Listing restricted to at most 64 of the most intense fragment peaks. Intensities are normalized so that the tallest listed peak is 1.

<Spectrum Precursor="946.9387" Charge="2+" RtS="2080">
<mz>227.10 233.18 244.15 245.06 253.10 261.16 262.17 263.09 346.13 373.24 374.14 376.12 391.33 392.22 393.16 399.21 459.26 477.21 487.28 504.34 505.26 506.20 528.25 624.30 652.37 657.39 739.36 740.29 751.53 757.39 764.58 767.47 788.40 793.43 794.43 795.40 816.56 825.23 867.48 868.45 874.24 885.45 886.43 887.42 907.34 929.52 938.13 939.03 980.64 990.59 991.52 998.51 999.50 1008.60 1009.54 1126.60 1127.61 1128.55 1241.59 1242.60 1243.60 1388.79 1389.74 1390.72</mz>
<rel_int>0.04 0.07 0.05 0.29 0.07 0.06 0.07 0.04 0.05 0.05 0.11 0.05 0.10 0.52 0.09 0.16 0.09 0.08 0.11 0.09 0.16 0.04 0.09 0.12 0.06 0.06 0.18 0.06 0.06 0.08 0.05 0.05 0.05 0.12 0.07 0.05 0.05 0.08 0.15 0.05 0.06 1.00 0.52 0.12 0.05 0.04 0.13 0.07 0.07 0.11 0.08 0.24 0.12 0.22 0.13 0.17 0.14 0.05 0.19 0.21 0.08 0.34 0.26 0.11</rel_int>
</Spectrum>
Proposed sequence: EDFIFDKIPMEEHDK
P(correct): 0.99
Modifications: none | Cleavages seen: 12 of 14 | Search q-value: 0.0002 | Precursor neutral mass: 1891.863 Da
Annotation: b2-H2O (227.10), y2-H2O (244.15), b2 (245.06), y2 (262.17), b3-H2O (374.14), b3 (392.22), b3 M+1 (393.16), y3 (399.21), a4 (477.21), b4-H2O (487.28), b4 (505.26), b4 M+1 (506.20), y4 (528.25), a5 (624.30), b5 (652.37), y5 (657.39), a6 (739.36), y12^2+ (751.53), b6 (767.47), y6 (788.40), a7 or y7-H2O (867.48), y7 (885.45), y7 M+1 (886.43), p-H2O^2+ (938.13), b8-H2O (990.59), y8 (998.51), y8 M+1 (999.50), b8 (1008.60), b8 M+1 (1009.54), y9 (1126.60), y9 M+1 (1127.61), y10 (1241.59), y11 (1388.79), y11 M+1 (1389.74)

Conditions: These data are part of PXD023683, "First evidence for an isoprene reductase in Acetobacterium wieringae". An anaerobic enrichment culture dominated by Acetobacterium wieringae (with a minor Comamonas sp.) was grown on H2/bicarbonate with or without isoprene to find proteins involved in isoprene reduction to methylbutene. Label-free comparative metaproteomics of replicate cultures from both conditions was combined with metagenome-assembled genomes. Sample details: organism: enrichment culture (Acetobacterium wieringae and Comamonas sp.); material: cells; medium: H2/bicarbonate minimal medium; treatment: no isoprene; time: 10 days. Digestion of the proteins employed trypsin. The fragmentation method was HCD, and the measurements were made on Orbitrap Fusion Lumos. Expect fragment mass errors of up to 0.5 m/z.